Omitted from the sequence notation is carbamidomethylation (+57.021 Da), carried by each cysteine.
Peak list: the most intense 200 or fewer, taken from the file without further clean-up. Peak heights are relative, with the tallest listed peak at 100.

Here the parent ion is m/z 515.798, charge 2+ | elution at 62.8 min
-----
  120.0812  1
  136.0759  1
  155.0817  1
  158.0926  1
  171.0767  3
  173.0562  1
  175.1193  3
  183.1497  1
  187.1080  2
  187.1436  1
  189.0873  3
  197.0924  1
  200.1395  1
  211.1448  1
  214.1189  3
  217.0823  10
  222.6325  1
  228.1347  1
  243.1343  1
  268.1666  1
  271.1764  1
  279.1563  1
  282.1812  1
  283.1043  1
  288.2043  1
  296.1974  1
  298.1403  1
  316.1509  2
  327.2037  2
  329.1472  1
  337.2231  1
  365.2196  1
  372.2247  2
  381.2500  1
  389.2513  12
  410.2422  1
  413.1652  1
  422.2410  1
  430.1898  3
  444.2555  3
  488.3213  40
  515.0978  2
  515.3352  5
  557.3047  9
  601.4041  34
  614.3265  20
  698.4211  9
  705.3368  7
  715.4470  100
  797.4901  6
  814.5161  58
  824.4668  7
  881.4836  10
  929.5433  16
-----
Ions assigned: y1 +R = 175.1193, y2 +I = 288.2043, y3 +T = 389.2513, y4 +V = 488.3213, y5 +I = 601.4041, y6 +N = 715.4470, y7 +V = 814.5161, y8 +D = 929.5433, b2 +TD = 217.0823, b3 +V = 316.1509, b4 +N = 430.1898, y1-NH3 = 158.0926, y2-NH3 = 271.1764, y3-NH3 = 372.2247, y6-NH3 = 698.4211, y7-NH3 = 797.4901, b3-H2O = 298.1403, b4-NH3 = 413.1652, a2 = 189.0873, internal NI-CO = 200.1395, internal VN = 214.1189, internal NI = 228.1347, internal VNI = 327.2037, internal DVN = 329.1472
ID: TDVNIVTIR
How sure: confident, 99%
Formula: C44H79N13O15; Calculated mass: 1029.5819 Da; Explained intensity: 79%; Backbone bonds with an ion: 8 of 8; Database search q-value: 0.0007; Source protein: Isocitrate dehydrogenase [NAD] subunit alpha, mitochondrial (IDH3A, P50213); Residues: 138-146; Observed mass: 1029.581 Da

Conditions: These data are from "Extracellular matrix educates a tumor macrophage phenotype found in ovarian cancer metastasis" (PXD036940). Species sampled: Homo sapiens. Sample details: clinical group: ovarian cancer metastasis; extract: ECM enrichment, urea solubilization, trypsin digest. Digest: trypsin. Analysis was carried out on Q Exactive.